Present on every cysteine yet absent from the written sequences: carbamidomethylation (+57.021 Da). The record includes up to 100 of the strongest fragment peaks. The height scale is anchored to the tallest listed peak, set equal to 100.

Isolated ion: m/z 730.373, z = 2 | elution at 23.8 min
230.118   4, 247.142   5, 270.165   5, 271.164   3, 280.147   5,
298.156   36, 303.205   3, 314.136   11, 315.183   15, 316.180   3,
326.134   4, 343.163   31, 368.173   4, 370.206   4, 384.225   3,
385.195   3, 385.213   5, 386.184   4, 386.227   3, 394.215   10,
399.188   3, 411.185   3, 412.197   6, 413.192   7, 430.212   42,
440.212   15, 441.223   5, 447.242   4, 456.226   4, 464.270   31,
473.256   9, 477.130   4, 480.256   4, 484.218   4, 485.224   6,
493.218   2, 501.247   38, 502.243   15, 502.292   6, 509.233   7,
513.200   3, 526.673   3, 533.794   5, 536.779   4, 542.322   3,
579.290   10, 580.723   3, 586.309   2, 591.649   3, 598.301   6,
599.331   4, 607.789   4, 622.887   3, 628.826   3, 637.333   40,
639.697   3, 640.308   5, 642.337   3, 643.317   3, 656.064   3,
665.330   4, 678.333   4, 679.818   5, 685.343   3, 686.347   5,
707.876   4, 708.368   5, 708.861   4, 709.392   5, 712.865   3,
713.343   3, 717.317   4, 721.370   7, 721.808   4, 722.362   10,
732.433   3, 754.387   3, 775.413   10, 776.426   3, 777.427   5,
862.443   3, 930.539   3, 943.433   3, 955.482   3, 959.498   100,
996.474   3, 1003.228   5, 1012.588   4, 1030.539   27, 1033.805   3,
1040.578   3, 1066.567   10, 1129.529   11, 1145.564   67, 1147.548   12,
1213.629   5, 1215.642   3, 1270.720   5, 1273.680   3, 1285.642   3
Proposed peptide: WKDAPSPVDAAFR
Posterior probability: 99%
Modified residues: none; Explained intensity: 56%; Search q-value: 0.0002
Fragment annotation:
y4: 464.27
y5: 579.29
y7: 775.41
y8: 862.44
y9: 959.50
y9²⁺: 480.26
y10: 1030.54
y11: 1145.56
y12²⁺: 637.33
b2: 315.18
b3: 430.21
b4: 501.25
b5: 598.30
b6: 685.34
b9: 996.47
b12: 1285.64
b12²⁺: 643.32
y4-NH3: 447.24
y12-NH3²⁺: 628.83
b2-NH3: 298.16
b3-H2O: 412.20
b4-NH3: 484.22
a4: 473.26
prec-H2O²⁺: 721.37
SPVD internal: 399.19

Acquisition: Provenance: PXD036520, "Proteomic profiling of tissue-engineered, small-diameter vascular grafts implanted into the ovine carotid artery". Derived from Ovis aries. Enzyme used for proteolysis: trypsin. The mass spectrometer was timsTOF Pro.